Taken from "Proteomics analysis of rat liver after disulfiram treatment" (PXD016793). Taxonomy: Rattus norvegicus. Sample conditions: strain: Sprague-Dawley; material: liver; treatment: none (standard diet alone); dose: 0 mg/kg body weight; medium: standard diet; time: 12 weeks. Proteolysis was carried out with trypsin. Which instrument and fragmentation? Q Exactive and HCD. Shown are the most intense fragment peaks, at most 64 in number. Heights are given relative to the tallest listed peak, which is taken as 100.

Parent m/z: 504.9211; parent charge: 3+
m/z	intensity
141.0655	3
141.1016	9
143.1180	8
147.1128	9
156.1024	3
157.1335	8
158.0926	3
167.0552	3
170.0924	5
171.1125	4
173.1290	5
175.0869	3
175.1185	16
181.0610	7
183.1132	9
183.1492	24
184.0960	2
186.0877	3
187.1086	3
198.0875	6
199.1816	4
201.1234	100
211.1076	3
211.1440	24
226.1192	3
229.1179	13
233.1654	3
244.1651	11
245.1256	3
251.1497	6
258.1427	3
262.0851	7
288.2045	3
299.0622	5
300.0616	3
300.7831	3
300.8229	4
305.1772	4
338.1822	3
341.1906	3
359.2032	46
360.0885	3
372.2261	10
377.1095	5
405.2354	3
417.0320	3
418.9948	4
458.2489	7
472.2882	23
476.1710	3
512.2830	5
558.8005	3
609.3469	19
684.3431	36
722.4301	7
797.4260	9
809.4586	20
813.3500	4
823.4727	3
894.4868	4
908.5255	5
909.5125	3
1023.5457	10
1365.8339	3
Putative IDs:
- DLNM[Oxidation]DVSLHLPSR | 99%
Mods: oxidation on M4
Formula: C63H105N19O22S
Calculated monoisotopic mass: 1511.7402 Da
Precursor mass error: +0.8 ppm
Intensity explained: 53%
Bonds covered: 9 of 12
Observed mass: 1511.741 Da
Order taken from the database: D1-L2, N3-M4, P11-S12
What each peak is:
141.0655	3	?
141.1016	9	?
143.1180	8	?
147.1128	9	?
156.1024	3	?
157.1335	8	?
158.0926	3	y(1)-NH3+
167.0552	3	?
170.0924	5	?
171.1125	4	?
173.1290	5	?
175.0869	3	?
175.1185	16	y(1)+
181.0610	7	?
183.1132	9	?
183.1492	24	?
184.0960	2	?
186.0877	3	?
187.1086	3	int VS
198.0875	6	?
199.1816	4	?
201.1234	100	a(2)+
211.1076	3	b(2)-H2O+
211.1440	24	?
226.1192	3	?
229.1179	13	b(2)+
233.1654	3	?
244.1651	11	?
245.1256	3	y(2)-NH3+
251.1497	6	int LH
258.1427	3	?
262.0851	7	int NM[Oxidation]
288.2045	3	?
299.0622	5	?
300.0616	3	?
300.7831	3	?
300.8229	4	?
305.1772	4	y(5)++
338.1822	3	int SLH
341.1906	3	y(3)-H2O+
359.2032	46	y(3)+
360.0885	3	?
372.2261	10	?
377.1095	5	int NM[Oxidation]D
405.2354	3	y(7)++
417.0320	3	?
418.9948	4	?
458.2489	7	?
472.2882	23	y(4)+
476.1710	3	?
512.2830	5	y(9)++
558.8005	3	?
609.3469	19	y(5)+
684.3431	36	?
722.4301	7	y(6)+
797.4260	9	?
809.4586	20	y(7)+
813.3500	4	?
823.4727	3	?
894.4868	4	?
908.5255	5	y(8)+
909.5125	3	?
1023.5457	10	y(9)+
1365.8339	3	?
Another precursor seems to contribute: LPLPEPWR (2+, m/z 504.29): b(2)+ 211.1440, y(3)+ 458.2489, y(5)+ 684.3431, y(6)+ 797.4260, y(7)+ 894.4868